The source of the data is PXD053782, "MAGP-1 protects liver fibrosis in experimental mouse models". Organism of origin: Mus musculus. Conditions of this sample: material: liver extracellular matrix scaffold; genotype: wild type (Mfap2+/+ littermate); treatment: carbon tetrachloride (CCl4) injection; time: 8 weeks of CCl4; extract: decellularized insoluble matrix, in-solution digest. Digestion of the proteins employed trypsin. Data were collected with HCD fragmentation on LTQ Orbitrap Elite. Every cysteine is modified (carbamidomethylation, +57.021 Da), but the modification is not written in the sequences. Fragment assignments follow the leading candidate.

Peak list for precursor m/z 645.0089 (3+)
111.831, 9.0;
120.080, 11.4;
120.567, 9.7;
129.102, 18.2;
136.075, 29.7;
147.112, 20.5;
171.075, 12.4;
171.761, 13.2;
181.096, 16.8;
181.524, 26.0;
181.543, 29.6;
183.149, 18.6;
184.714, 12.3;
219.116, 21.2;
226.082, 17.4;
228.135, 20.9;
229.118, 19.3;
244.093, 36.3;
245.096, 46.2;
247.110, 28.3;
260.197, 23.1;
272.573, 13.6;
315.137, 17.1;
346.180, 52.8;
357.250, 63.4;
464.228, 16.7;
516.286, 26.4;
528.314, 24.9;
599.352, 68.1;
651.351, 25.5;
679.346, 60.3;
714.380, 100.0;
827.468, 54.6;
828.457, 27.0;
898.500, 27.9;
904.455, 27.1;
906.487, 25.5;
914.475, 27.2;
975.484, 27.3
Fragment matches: 147.112 = y1 +K, 260.197 = y2 +L, 357.250 = y3 +P, 528.314 = y5 +GN, 599.352 = y6 +A, 714.380 = y7 +D, 827.468 = y8 +I, 898.500 = y9 +A, 247.110 = b2 +M(ox)V, 346.180 = b3 +V, 516.286 = b5 +LG, 679.346 = b6 +Y, 129.102 = y1-18, 219.116 = a2, 651.351 = a6, 226.082 = int(NE-18), 228.135 = int(IN), 229.118 = int(ID), 244.093 = int(NE), 136.075 = imm(Y)
Ranked matches:
1. M(ox)VVLGYINEAIDAGNPLK - 99%
PTMs: oxidation on M1
Chemical formula: C86H141N21O27S
Calculated mass: 1932.0026 Da
Precursor error: +1.1 ppm
Intensity explained: 66%
Backbone bonds with an ion: 12 of 17
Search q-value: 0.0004
Source protein: Ras GTPase-activating-like protein IQGAP2 (Iqgap2, Q3UQ44)
Taxon: Mus musculus
Order taken from the database: M1-V2, L4-G5, I7-E9, G14-N15